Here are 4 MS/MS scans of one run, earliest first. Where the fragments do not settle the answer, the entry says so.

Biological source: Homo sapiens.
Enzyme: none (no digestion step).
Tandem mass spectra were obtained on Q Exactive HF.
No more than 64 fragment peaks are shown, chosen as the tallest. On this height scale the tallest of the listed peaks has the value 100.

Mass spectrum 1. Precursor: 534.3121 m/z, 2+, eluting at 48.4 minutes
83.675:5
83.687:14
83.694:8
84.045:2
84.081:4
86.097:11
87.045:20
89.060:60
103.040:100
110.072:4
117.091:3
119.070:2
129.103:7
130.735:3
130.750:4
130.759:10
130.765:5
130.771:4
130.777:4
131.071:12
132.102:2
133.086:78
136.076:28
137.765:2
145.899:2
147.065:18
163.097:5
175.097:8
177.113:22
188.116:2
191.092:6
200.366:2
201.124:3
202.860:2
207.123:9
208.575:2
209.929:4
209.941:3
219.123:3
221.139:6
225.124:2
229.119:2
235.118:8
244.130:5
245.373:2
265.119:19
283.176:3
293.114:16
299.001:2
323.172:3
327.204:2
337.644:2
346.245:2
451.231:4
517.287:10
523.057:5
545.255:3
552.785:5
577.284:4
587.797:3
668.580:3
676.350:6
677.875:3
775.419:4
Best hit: unassigned

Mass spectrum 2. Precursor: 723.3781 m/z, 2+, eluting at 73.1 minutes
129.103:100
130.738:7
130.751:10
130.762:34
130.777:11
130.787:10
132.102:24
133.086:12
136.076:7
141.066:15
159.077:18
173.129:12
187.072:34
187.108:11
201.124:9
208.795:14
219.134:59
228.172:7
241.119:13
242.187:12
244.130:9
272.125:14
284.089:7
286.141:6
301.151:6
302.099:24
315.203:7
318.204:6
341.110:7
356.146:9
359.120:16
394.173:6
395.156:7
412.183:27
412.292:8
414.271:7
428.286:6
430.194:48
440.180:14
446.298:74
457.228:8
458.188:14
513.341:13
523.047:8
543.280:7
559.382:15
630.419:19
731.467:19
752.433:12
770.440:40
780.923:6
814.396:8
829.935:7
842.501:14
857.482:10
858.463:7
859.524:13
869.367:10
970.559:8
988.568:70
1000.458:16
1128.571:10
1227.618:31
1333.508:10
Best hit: GEDGVEQTAIKVSL - very strong
Mods: none; Formula: C61H104N16O24; Intensity explained: 59%
Matched peaks:
  132.102 y(1)
  159.077 a(2)
  187.072 b(2)
  187.108 internal VS
  201.124 y(2)-H2O
  219.134 y(2)
  228.172 internal KV
  242.187 internal IK
  272.125 internal DGV
  284.089 b(3)-H2O
  286.141 internal GVE
  301.151 internal QTA
  302.099 b(3)
  315.203 internal KVS
  318.204 y(3)
  341.110 b(4)-H2O
  359.120 b(4)
  412.292 internal AIKV
  414.271 internal TAIK
  428.286 y(4)-H2O
  430.194 a(5)
  440.180 b(5)-H2O
  446.298 y(4)
  458.188 b(5)
  559.382 y(5)
  630.419 y(6)
  731.467 y(7)
  842.501 y(8)-NH3
  859.524 y(8)
  869.367 b(9)-H2O
  970.559 y(9)-H2O
  988.568 y(9)
  1000.458 b(10)
  1227.618 b(12)

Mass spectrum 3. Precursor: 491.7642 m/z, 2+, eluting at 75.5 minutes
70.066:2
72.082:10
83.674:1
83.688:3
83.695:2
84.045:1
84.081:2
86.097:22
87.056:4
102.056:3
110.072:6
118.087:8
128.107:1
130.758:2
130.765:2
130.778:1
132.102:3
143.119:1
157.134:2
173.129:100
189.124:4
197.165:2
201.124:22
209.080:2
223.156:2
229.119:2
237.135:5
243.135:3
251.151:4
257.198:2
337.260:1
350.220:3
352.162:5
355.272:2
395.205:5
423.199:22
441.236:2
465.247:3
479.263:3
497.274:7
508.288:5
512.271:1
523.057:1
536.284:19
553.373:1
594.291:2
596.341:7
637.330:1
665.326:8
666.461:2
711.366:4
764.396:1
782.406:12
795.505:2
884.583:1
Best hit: SLADVHIEV - strong
Mods: none; Formula: C43H71N11O15; Intensity explained: 74%; Taxon: Homo sapiens
Matched peaks:
  72.082 Imm-V
  84.045 Imm-E-H2O
  86.097 Imm-L/I
  102.056 Imm-E
  110.072 Imm-H
  118.087 y(1)
  173.129 a(2)
  201.124 b(2)
  223.156 internal HI-CO
  229.119 y(2)-H2O
  237.135 internal VH
  243.135 internal IE
  251.151 internal HI
  350.220 internal VHI
  352.162 internal DVH
  423.199 internal ADVH
  465.247 internal DVHI
  479.263 y(4)-H2O
  497.274 y(4)
  596.341 y(5)
  711.366 y(6)
  764.396 y(7)-H2O
  782.406 y(7)
Probable second peptide in the scan: KILPTLEAV [z=2] - y(2) 189.124, b(3) 355.272, b(5) 553.373, b(6) 666.461, b(7) 795.505

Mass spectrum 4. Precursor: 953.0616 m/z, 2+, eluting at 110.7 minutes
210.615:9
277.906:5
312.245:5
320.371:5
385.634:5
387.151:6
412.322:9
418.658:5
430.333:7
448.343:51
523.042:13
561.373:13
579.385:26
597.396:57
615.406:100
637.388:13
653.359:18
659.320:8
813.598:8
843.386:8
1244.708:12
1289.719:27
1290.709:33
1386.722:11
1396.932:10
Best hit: not identified